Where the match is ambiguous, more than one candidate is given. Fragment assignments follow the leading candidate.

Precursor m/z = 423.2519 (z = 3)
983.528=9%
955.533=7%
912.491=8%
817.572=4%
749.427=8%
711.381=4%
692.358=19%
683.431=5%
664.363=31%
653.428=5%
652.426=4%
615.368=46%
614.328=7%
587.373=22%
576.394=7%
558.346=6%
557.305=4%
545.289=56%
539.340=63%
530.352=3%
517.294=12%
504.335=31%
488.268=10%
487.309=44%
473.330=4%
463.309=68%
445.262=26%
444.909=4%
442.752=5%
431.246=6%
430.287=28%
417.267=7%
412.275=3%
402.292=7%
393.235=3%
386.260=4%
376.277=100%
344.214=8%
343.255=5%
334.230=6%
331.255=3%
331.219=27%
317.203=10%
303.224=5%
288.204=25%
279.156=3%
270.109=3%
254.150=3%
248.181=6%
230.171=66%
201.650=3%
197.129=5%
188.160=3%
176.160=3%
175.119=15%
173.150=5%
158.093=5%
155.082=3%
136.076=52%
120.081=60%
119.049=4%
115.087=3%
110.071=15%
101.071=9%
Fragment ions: 376.277 y(1), 463.309 y(2), 576.394 y(3), 344.214 b(1), 431.246 b(2), 488.268 b(3), 545.289 b(4), 692.358 b(5), 517.294 a(4), 664.363 a(5), 120.081 Imm-F, 230.171 whole tag
Peptide call: [+229.1629]-NSGGFLSK[+229.1629] (prob. 0.99)
Modified residues: a TMT 6/10/11-plex tag on the N-terminus and a TMT 6/10/11-plex tag on K8 | Formula: C51[13C]8H96N12[15N]2O16 | Calculated mass: 1266.7338 Da | Error: +0.1 ppm | Matched intensity: 43% | Backbone bonds with an ion: 7 of 7 | Protein: Extended synaptotagmin-2 (ESYT2, A0FGR8) | Residues: 876-883 | Species: Homo sapiens | Precursor neutral mass: 1266.734 Da

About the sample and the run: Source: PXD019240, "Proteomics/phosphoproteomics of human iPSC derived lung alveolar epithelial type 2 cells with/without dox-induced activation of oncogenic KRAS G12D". The analysed material came from Homo sapiens. Sample conditions: strain: iPSC line with NKX2-1 GFP and SFTPC tdTomato reporters; material: iPSC-derived alveolar epithelial type 2 cells; genotype: doxycycline-inducible KRAS G12D in AAVS1; extract: whole proteome; tmt mix: doxycycline vs vehicle. The peptides result from digestion with trypsin. Measurements were performed with Q Exactive HF-X as the instrument. Fragments with a clear isotope pattern were recalculated as singly charged ions.